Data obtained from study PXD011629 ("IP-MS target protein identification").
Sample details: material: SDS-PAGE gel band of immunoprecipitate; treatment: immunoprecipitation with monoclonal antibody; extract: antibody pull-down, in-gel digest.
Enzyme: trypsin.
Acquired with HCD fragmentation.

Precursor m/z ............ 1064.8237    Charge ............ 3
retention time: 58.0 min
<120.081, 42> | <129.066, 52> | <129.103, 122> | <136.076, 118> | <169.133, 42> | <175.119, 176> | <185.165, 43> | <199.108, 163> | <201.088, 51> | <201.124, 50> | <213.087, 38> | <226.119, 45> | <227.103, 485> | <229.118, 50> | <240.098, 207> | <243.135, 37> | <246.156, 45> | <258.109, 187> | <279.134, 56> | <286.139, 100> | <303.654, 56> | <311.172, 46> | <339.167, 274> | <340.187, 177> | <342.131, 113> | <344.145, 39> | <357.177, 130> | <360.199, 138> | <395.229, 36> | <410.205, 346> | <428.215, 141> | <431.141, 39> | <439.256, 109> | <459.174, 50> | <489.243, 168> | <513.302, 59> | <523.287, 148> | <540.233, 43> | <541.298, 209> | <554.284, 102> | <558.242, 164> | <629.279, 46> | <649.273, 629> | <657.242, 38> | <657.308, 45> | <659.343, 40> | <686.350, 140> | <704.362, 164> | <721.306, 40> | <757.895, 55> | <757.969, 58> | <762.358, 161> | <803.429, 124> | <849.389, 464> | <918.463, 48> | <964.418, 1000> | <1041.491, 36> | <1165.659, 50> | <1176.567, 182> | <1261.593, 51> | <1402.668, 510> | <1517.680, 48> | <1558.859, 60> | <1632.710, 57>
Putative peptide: EQVALYVDLDDVAEDDPELVDSIC[Carbamidomethyl]ENAR
Posterior probability: 99%
Modified residues: carbamidomethylation on C24
Elemental formula: C134H210N34O54S
Calculated mass: 3191.4452 Da
Error: +1.3 ppm
Intensity explained: 86%
Backbone bonds with an ion: 20 of 27
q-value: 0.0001
From protein: DNA replication licensing factor MCM7 (MCM7, P33993)
Taxon: Homo sapiens
Neutral mass: 3191.449 Da
Order not fixed by the main ion series: E1-Q2, L9-D11, V12-E14, P17-E18, L19-V20
Interpreted peaks: 136.076: immonium Y, 175.119: y1, 199.108: internal PE-28, 201.088: internal AE, 201.124: internal SI, 213.087: internal DP, 227.103: internal PE, 229.118: internal DL, 240.098: b2-18, 243.135: internal EL, 246.156: y2, 258.109: b2, 286.139: internal DVA, 339.167: b3-18, 340.187: internal PEL, 342.131: internal DPE, 344.145: internal DLD, 357.177: b3, 360.199: y3, 410.205: b4-18, 428.215: b4, 431.141: internal AEDD, 439.256: internal PELV, 459.174: internal DLDD, 489.243: y4, 513.302: a5, 523.287: b5-18, 541.298: b5, 554.284: internal PELVD, 649.273: y5, 686.350: b6-18, 704.362: b6, 762.358: y6, 803.429: b7, 849.389: y7, 918.463: b8, 964.418: y8, 1176.567: y10, 1261.593: b11, 1402.668: y12, 1517.680: y13, 1632.710: y14